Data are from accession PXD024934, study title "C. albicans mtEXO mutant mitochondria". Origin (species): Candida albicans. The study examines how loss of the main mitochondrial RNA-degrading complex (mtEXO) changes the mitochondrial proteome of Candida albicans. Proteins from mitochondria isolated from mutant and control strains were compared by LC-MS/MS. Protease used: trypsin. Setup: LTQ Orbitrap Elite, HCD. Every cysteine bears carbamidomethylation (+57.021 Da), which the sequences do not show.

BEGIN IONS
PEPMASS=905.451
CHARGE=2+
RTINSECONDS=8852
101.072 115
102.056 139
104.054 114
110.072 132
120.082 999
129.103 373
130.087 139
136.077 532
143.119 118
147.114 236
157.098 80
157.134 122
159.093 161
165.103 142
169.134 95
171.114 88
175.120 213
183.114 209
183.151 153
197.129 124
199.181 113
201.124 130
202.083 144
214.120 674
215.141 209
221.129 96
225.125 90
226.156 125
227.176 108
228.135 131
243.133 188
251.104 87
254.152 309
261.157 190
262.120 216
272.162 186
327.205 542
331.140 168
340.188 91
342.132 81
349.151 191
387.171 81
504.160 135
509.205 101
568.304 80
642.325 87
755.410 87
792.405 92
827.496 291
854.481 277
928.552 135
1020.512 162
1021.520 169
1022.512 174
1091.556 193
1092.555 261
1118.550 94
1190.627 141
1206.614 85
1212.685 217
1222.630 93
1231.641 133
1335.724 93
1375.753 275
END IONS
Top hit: FNSMVLEEMNQLINK
Confidence: 90%
PTMs: none
Monoisotopic mass: 1808.8801 Da
Intensity explained: 26%
Cleavages seen: 6 of 14
Protein match: Carboxylic ester hydrolase (CAALFM_C600490WA, A0A1D8PPD3)
Taxon: Candida albicans
Ions assigned: 147.11 (y(1)), 261.16 (y(2)), 1118.55 (y(9)), 1231.64 (y(10)), 262.12 (b(2)), 349.15 (b(3)), 129.10 (y(1)-H2O), 130.09 (y(1)-NH3), 331.14 (b(3)-H2O), 101.07 (imm. Q), 102.06 (imm. E), 104.05 (imm. M), 120.08 (imm. F)
Looks chimeric with: ELGDGFVADLTSAGMGLR (2+), giving 175.12 (y(1)), 243.13 (b(2)), 792.41 (y(8)), 1020.51 (y(10)), 1091.56 (y(11)), 1190.63 (y(12))